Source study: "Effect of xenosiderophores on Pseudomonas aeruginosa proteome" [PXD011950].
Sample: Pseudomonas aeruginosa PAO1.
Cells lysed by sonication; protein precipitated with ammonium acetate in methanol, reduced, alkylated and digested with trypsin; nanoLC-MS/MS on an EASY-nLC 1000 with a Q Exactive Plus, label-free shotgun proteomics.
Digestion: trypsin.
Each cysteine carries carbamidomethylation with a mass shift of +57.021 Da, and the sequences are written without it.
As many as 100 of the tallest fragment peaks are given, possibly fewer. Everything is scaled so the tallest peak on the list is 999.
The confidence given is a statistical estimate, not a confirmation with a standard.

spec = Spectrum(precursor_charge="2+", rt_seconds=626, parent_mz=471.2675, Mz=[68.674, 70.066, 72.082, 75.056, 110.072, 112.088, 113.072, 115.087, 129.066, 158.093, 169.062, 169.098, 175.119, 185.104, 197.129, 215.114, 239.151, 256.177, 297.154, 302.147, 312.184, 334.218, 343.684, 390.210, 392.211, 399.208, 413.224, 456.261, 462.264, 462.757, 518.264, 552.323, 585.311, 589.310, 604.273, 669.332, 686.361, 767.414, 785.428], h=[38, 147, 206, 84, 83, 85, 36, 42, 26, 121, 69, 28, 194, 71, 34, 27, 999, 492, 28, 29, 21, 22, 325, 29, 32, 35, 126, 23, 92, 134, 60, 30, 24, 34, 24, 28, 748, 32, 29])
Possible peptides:
#1 VRPAQASGR 99%
Formula: C38H68N16O12
Calculated mass: 940.5203 Da
Precursor error: +0.2 ppm
Matched intensity: 86%
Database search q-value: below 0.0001
Species: Pseudomonas aeruginosa
Precursor neutral mass: 940.520 Da
Stretches of unproven order: V1-R2, S7-G8
Identified fragments:
mz,ion
175.119,y1
390.210,y4
518.264,y5
589.310,y6
686.361,y7
343.684,y7²⁺
256.177,b2
552.323,b5
312.184,b6²⁺
767.414,b8
158.093,y1-NH3
215.114,y2-NH3
302.147,y3-NH3
669.332,y7-NH3
413.224,y8-NH3²⁺
239.151,b2-NH3
462.264,precursor-H2O²⁺
462.757,precursor-NH3²⁺
169.098,int PA
297.154,int PAQ
70.066,imm(P)
72.082,imm(V)
112.088,imm(R-NH3)